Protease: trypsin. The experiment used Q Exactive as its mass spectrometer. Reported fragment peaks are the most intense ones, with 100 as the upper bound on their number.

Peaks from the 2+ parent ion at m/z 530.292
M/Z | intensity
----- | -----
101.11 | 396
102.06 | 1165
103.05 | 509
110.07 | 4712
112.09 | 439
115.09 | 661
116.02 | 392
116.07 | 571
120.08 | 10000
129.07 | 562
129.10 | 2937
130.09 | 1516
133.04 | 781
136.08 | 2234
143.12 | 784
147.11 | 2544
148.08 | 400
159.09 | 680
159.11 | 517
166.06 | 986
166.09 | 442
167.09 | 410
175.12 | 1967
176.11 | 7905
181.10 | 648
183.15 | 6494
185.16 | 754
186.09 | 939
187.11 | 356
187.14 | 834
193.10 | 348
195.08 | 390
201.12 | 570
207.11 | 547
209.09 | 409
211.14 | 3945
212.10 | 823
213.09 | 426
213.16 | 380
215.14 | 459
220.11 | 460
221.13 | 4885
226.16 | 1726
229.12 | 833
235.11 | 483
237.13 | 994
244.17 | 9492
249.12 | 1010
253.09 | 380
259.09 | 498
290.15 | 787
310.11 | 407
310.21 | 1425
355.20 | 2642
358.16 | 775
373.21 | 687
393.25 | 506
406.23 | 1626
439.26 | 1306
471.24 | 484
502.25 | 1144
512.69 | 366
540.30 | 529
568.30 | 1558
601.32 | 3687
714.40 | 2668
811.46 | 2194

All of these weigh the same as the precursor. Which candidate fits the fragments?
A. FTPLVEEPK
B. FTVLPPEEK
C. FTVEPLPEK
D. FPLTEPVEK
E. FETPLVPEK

Answer: A

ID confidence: 99%
Fragment assignments: 147.11 = y1 | 244.17 = y2 | 373.21 = y3 | 502.25 = y4 | 601.32 = y5 | 714.40 = y6 | 811.46 = y7 | 406.23 = y7++ | 249.12 = b2 | 129.10 = y1-H2O | 130.09 = y1-NH3 | 226.16 = y2-H2O | 355.20 = y3-H2O | 221.13 = a2 | 183.15 = internal-PL-CO | 185.16 = internal-LV-CO | 201.12 = internal-VE-CO | 211.14 = internal-PL | 213.16 = internal-LV | 229.12 = internal-VE | 259.09 = internal-EE | 310.21 = internal-PLV | 358.16 = internal-VEE | 439.26 = internal-PLVE | 471.24 = internal-LVEE | 568.30 = internal-PLVEE | 101.11 = imm(K) | 102.06 = imm(E) | 120.08 = imm(F)